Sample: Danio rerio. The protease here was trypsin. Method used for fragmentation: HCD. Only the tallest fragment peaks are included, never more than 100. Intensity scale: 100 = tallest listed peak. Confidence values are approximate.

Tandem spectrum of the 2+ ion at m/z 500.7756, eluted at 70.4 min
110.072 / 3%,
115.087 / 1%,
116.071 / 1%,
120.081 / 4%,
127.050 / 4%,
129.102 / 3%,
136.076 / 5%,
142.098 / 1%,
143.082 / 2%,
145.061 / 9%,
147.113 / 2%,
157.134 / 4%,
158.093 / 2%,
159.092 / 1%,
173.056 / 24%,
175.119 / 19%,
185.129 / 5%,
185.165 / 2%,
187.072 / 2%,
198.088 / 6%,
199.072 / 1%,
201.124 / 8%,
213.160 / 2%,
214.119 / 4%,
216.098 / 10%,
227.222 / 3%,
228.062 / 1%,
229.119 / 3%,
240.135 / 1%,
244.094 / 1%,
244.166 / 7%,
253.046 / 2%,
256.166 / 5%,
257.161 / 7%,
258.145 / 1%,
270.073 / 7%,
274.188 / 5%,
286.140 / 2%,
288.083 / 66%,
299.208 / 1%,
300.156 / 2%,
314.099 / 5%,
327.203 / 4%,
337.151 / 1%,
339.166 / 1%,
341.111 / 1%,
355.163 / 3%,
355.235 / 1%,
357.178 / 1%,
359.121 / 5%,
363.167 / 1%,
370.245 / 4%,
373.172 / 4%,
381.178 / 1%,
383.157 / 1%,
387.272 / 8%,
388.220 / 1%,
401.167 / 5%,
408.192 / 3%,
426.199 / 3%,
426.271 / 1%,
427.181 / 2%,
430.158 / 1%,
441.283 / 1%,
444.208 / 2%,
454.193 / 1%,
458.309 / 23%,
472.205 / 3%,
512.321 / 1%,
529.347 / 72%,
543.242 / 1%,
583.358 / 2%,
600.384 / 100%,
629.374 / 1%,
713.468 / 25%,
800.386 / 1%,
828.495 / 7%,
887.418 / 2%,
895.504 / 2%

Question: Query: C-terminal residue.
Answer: Arginine (R).

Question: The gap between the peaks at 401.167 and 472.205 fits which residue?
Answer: The observed gap, 71.038, agrees with the residue mass of alanine (A), 71.037.

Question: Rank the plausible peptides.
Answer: DGDLAAALVR (99%)

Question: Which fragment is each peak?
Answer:
115.09 internal-AA-CO
143.08 internal-AA
145.06 a2
157.13 internal-LA-CO
158.09 y1-NH3
173.06 b2
175.12 y1
185.13 internal-LA
185.17 internal-LV-CO
201.12 internal-DL-CO
213.16 internal-LV
214.12 internal-AAA
229.12 internal-DL
256.17 internal-LAA
257.16 y2-NH3
270.07 b3-H2O
274.19 y2
286.14 internal-GDL
288.08 b3
300.16 internal-DLA
327.20 internal-LAAA
355.24 internal-AALV
357.18 internal-GDLA
370.25 y3-NH3
373.17 a4
383.16 b4-H2O
387.27 y3
401.17 b4
441.28 y4-NH3
444.21 a5
454.19 b5-H2O
458.31 y4
472.21 b5
512.32 y5-NH3
529.35 y5
543.24 b6
583.36 y6-NH3
600.38 y6
713.47 y7
828.50 y8

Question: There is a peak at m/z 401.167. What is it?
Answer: m/z 401.167, ion b4, the first 4 residues (DGDL), charge 1+.

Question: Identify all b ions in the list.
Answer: b2, b3, b4, b5 and b6.

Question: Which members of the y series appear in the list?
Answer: y1, y2, y3, y4, y5, y6, y7 and y8.